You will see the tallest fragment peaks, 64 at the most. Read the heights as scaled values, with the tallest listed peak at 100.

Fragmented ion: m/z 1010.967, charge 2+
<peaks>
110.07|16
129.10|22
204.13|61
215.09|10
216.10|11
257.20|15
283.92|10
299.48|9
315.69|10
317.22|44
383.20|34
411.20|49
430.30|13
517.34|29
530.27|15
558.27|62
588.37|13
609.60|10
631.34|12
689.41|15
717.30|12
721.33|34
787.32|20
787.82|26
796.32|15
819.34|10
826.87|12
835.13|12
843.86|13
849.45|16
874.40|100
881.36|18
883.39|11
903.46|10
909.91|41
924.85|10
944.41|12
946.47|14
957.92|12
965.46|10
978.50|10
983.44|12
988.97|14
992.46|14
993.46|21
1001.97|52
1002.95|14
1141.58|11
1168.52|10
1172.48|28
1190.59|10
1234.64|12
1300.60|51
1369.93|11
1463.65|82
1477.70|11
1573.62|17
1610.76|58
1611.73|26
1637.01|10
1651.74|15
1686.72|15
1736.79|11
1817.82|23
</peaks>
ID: TTAHFYC[Carbamidomethyl]QYC[Carbamidomethyl]TASLLGK (confidence 99%)
Mods: carbamidomethylation on C7 and carbamidomethylation on C10 | Chemical formula: C89H133N23O27S2 | Monoisotopic mass: 2019.9183 Da | Backbone bonds with an ion: 13 of 16 | Observed mass: 2019.919 Da
Assignments:
<peaks>
110.07|16 imm. H
129.10|22 y1-H2O+
204.13|61 y2+
215.09|10 ?
216.10|11 ?
257.20|15 ?
283.92|10 ?
299.48|9 ?
315.69|10 ?
317.22|44 y3+
383.20|34 a4+
411.20|49 b4+
430.30|13 y4+
517.34|29 y5+
530.27|15 a5+
558.27|62 b5+
588.37|13 y6+
609.60|10 ?
631.34|12 ?
689.41|15 y7+
717.30|12 ?
721.33|34 b6+
787.32|20 b13-H2O++
787.82|26 b13-H2O++ isotope
796.32|15 b13++
819.34|10 ?
826.87|12 ?
835.13|12 ?
843.86|13 b14-H2O++
849.45|16 y8+
874.40|100 y14++
881.36|18 b7+
883.39|11 ?
903.46|10 ?
909.91|41 y15++
924.85|10 ?
944.41|12 ?
946.47|14 ?
957.92|12 ?
965.46|10 ?
978.50|10 ?
983.44|12 ?
988.97|14 ?
992.46|14 ?
993.46|21 ?
1001.97|52 p-H2O++
1002.95|14 ?
1141.58|11 ?
1168.52|10 ?
1172.48|28 b9+
1190.59|10 ?
1234.64|12 ?
1300.60|51 y11+
1369.93|11 ?
1463.65|82 y12+
1477.70|11 ?
1573.62|17 b13-H2O+
1610.76|58 y13+
1611.73|26 ?
1637.01|10 ?
1651.74|15 ?
1686.72|15 b14-H2O+
1736.79|11 ?
1817.82|23 b15+
</peaks>

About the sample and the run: Sample details: run type: standard. Peptide fragmentation: HCD. These are synthetic peptides, not a digest.